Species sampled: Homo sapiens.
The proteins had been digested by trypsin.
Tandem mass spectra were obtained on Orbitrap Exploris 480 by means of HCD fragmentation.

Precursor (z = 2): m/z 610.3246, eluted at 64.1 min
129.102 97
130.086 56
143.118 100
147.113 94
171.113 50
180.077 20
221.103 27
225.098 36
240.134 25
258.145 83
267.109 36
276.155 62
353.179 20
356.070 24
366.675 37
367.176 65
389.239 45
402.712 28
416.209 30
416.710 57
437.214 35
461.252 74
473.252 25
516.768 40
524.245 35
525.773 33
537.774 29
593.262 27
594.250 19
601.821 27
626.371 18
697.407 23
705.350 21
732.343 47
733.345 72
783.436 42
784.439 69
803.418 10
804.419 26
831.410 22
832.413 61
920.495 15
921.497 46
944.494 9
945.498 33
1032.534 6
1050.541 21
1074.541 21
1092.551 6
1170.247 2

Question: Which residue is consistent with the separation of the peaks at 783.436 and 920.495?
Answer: Spacing 137.059 -> histidine (H), residue mass 137.059.

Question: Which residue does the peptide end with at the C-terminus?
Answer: K, lysine.

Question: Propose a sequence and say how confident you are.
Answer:
- GLEHSAHVLEK: 0.99

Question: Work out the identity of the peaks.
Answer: 143.118 is a2, 129.102 is y1-H2O, 147.113 is y1, 258.145 is y2-H2O, 276.155 is y2, 130.086 is y1-NH3, 171.113 is b2, 732.343 is b7, 389.239 is y3, 783.436 is y7, 366.675 is b7++, 267.109 is int EH, 225.098 is int HS, 437.214 is b4, 524.245 is b5, 416.209 is b8++, 831.410 is b8, 920.495 is y8, 803.418 is a8, 944.494 is b9

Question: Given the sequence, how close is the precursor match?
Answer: Compared with the calculated m/z (610.3251), the error amounts to -0.9 ppm.

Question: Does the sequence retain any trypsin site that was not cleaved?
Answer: None present.